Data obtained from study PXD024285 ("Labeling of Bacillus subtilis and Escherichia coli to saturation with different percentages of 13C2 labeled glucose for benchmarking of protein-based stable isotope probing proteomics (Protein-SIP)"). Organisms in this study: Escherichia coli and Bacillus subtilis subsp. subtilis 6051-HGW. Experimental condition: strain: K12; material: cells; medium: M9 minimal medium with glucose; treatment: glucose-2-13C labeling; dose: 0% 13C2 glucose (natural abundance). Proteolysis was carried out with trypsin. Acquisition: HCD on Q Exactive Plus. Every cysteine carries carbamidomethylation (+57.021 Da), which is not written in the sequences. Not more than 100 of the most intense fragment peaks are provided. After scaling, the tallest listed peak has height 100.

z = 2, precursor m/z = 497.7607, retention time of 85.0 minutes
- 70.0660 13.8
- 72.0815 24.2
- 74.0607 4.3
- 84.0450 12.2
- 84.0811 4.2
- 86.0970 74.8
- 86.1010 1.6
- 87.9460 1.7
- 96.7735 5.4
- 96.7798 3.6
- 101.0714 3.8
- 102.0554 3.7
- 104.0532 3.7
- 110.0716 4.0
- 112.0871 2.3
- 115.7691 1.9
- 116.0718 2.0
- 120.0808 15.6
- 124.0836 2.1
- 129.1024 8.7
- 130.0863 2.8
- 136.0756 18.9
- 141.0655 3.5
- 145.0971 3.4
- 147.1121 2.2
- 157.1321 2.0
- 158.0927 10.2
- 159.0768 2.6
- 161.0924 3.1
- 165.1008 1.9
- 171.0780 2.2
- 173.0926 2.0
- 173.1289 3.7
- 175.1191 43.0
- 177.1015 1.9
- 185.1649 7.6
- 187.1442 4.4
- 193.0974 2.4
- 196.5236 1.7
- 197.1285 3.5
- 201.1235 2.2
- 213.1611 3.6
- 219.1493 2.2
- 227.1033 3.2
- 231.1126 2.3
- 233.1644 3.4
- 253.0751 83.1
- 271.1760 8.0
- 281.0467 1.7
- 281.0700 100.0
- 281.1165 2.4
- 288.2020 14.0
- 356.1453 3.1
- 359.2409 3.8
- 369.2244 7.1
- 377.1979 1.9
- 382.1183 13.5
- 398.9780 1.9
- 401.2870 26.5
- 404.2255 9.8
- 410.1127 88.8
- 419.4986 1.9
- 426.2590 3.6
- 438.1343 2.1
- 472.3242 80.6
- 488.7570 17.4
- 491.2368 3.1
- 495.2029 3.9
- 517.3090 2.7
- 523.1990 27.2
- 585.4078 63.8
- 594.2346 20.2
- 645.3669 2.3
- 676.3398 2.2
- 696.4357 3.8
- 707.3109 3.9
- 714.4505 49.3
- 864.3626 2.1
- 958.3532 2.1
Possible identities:
1. FNM(ox)NALLR - 95%
Modified residues: oxidation on M3
Calculated monoisotopic mass: 993.5066 Da
Precursor error: +0.3 ppm
Bonds covered: 4 of 7
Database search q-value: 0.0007
Residues whose order the peaks leave open: F1-N4
Ions assigned: 175.1191 [y1 +R] | 288.2020 [y2 +L] | 401.2870 [y3 +L] | 472.3242 [y4 +A] | 523.1990 [b4] | 594.2346 [b5 +A] | 158.0927 [y1-NH3] | 271.1760 [y2-NH3] | 495.2029 [a4] | 488.7570 [precursor-H2O++] | 86.0970 [imm(L/I)] | 104.0532 [imm(M)] | 112.0871 [imm(R-NH3)] | 120.0808 [imm(F)]